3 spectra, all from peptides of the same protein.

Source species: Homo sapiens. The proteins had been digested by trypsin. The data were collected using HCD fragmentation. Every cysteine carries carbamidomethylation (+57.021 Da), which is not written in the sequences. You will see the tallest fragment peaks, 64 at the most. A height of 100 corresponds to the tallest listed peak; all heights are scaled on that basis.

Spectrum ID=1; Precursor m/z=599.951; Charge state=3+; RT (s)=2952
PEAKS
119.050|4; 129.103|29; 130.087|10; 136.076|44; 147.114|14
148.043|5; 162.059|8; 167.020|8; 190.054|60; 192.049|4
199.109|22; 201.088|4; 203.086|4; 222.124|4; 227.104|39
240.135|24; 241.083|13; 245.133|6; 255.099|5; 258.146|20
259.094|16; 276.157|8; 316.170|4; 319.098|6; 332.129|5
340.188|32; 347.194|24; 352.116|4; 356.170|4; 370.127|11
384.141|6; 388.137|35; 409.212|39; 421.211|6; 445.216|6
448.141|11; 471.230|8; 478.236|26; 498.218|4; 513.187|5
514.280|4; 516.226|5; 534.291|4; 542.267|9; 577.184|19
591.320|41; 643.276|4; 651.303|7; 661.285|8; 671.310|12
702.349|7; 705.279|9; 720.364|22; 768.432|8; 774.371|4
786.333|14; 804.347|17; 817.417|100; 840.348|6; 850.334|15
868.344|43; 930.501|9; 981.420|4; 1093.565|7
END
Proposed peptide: [Acetyl]-M[Oxidation]EEEKYLPELMAEK, probability 0.99
Annotated peaks:
- y_1, 147.114
- y_2, 276.157
- y_3, 347.194
- y_4, 478.236
- y_5, 591.320
- y_6, 720.364
- y_7, 817.417
- y_7^2+, 409.212
- y_8, 930.501
- y_9, 1093.565
- b_1, 190.054
- b_2, 319.098
- b_3, 448.141
- b_4, 577.184
- b_5, 705.279
- b_6, 868.344
- b_7, 981.420
- y_1-H2O, 129.103
- y_1-NH3, 130.087
- y_2-H2O, 258.146
- y_6-H2O, 702.349
- b_2-CH4SO, 255.099
- b_3-CH4SO, 384.141
- b_4-CH4SO, 513.187
- b_6-CH4SO, 804.347
- b_6-H2O, 850.334
- a_1, 162.059
- a_6, 840.348
- internal PE-CO, 199.109
- internal AE, 201.088
- internal MA, 203.086
- internal PE, 227.104
- internal EE-H2O, 241.083
- internal LM, 245.133
- internal EE, 259.094
- internal LMA, 316.170
- internal MAE, 332.129
- internal LPE, 340.188
- internal EEE-H2O, 370.127
- internal EEE, 388.137
- internal EKY, 421.211
- internal ELMA, 445.216
- internal PELM, 471.230
- internal EKYL, 534.291
- internal PELMA, 542.267
- internal PELMAE, 671.310
- Imm-Y, 136.076

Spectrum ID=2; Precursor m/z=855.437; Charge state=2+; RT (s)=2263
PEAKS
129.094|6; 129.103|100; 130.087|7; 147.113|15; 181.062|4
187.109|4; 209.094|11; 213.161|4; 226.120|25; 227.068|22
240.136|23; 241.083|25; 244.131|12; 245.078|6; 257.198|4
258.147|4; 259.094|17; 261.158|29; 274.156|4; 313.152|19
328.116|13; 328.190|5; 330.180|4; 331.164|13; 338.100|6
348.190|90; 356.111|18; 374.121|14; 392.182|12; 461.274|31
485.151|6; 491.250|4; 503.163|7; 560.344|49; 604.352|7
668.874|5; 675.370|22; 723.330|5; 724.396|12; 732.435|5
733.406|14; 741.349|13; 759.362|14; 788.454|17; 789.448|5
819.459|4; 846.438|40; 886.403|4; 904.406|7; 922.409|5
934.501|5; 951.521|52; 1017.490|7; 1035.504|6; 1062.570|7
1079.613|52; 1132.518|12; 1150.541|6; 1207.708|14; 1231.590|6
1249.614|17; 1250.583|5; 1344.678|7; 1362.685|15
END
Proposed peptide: EDEEKKYLDVISNK, probability 0.99
Annotated peaks:
- y_1, 147.113
- y_2, 261.158
- y_3, 348.190
- y_4, 461.274
- y_5, 560.344
- y_6, 675.370
- y_7, 788.454
- y_8, 951.521
- y_9, 1079.613
- y_10, 1207.708
- y_10^2+, 604.352
- y_11^2+, 668.874
- y_12^2+, 733.406
- b_2, 245.078
- b_3, 374.121
- b_4, 503.163
- b_6, 759.362
- b_7, 922.409
- b_8, 1035.504
- b_9, 1150.541
- b_10, 1249.614
- b_11, 1362.685
- y_1-H2O, 129.103
- y_1-NH3, 130.087
- y_2-NH3, 244.131
- y_3-H2O, 330.180
- y_3-NH3, 331.164
- y_8-NH3, 934.501
- y_12-H2O^2+, 724.396
- b_2-H2O, 227.068
- b_3-H2O, 356.111
- b_4-H2O, 485.151
- b_6-H2O, 741.349
- b_7-H2O, 904.406
- b_8-H2O, 1017.490
- b_9-H2O, 1132.518
- b_10-H2O, 1231.590
- b_11-H2O, 1344.678
- precursor-H2O^2+, 846.438
- internal VI, 213.161
- internal EK-H2O, 240.136
- internal EE-H2O, 241.083
- internal KK, 257.198
- internal EK, 258.147
- internal EE, 259.094
- internal LDV, 328.190
- internal YLD, 392.182
- internal YLDV, 491.250

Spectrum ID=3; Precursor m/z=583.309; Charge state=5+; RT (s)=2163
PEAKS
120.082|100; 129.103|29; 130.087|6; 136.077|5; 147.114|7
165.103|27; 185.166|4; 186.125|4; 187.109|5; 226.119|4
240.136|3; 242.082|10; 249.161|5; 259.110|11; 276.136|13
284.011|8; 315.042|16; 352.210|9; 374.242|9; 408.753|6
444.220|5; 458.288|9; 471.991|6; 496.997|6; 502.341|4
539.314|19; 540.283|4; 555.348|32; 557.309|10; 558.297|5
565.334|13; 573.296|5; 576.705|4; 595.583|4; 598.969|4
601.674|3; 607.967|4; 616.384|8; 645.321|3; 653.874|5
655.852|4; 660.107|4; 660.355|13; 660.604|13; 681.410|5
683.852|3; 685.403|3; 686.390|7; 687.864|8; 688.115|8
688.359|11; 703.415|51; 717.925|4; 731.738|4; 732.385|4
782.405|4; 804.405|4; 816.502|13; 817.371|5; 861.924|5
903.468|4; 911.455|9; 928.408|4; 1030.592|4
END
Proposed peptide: FQGSDGKKEDEEKKYLDVISNKNIK, probability 0.99
Annotated peaks:
- y_1, 147.114
- y_3, 374.242
- y_4, 502.341
- y_5, 616.384
- y_6, 703.415
- y_6^2+, 352.210
- y_7, 816.502
- y_7^2+, 408.753
- y_8^2+, 458.288
- y_9, 1030.592
- y_11^2+, 653.874
- y_12^2+, 717.925
- y_18^3+, 731.738
- b_2, 276.136
- b_21^3+, 804.405
- y_1-H2O, 129.103
- y_1-NH3, 130.087
- y_6-H2O, 685.403
- y_6-NH3, 686.390
- b_2-NH3, 259.110
- internal GK, 186.125
- internal SNKN, 444.220
- Imm-F, 120.082
- Imm-Y, 136.077

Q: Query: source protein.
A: KH domain-containing, RNA-binding, signal transduction-associated protein 2 (KHDRBS2, Q5VWX1).

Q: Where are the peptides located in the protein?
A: MEEEKYLPELMAEK (1-14), FQGSDGKKEDEEKKYLDVISNKNIK (35-59), EDEEKKYLDVISNK (43-56).

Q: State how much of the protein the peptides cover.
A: The peptides cover 39 of the 349 residues, i.e. 11%.